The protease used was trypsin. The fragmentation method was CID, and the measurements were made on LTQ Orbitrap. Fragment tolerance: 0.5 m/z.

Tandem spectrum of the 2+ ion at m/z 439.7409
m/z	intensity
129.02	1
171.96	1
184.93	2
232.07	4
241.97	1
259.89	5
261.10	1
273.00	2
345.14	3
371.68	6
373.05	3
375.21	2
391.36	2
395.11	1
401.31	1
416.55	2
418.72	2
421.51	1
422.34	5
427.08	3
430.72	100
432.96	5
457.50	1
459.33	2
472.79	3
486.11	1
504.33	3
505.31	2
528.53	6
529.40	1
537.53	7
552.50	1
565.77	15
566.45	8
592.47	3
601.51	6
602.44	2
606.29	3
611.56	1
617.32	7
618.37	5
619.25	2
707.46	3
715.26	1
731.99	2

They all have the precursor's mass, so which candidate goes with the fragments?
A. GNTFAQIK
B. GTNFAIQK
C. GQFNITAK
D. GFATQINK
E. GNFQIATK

A, GNTFAQIK.

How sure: 0.95
Explained peaks: precursor-H2O++ at 430.72 | y4 at 459.33 | y5 at 606.29 | y6 at 707.46